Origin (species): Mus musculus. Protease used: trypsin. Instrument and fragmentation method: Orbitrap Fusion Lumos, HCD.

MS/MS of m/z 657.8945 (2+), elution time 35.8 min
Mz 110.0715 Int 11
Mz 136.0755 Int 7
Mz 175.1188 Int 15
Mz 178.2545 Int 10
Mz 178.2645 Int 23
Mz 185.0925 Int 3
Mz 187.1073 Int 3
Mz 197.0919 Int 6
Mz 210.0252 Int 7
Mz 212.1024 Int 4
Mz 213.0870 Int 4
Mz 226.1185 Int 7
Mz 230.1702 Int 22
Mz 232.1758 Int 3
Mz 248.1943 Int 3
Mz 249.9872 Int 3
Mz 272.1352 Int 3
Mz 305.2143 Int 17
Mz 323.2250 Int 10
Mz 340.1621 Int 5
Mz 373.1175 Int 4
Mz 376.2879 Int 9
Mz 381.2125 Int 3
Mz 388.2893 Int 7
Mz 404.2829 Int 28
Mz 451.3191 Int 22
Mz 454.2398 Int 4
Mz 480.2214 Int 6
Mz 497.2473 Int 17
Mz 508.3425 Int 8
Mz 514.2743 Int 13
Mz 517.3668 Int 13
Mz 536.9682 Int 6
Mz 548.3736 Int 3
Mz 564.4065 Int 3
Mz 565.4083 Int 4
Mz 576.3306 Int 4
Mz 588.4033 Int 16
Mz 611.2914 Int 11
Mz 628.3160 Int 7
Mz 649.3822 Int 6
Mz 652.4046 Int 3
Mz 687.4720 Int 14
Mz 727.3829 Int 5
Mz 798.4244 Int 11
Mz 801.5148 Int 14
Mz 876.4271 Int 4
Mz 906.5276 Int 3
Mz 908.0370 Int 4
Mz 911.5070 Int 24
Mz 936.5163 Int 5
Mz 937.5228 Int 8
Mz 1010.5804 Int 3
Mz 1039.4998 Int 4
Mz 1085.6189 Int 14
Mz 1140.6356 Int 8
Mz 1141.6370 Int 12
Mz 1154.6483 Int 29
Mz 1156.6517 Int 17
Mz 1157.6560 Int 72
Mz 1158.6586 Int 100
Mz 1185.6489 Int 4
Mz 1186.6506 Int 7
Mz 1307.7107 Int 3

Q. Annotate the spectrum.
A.
- 175.1188: y1
- 272.1352: y2-NH3
- 305.2143: whole tag
- 340.1621: internal NPQ
- 376.2879: a1
- 404.2829: b1
- 497.2473: y4-NH3
- 514.2743: y4
- 517.3668: b2
- 588.4033: b3
- 611.2914: y5-NH3
- 628.3160: y5
- 649.3822: prec-NH3++
- 687.4720: b4
- 727.3829: y6
- 798.4244: y7
- 801.5148: b5
- 911.5070: y8

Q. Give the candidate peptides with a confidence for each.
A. (tmtpro)-VLAVNPQNR
Probability: 99%

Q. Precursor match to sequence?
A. The deviation from the calculated m/z of 657.8943 is +0.3 ppm.

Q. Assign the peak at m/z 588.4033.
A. m/z 588.4033, ion b3, the first 3 residues (VLA), charge 1+.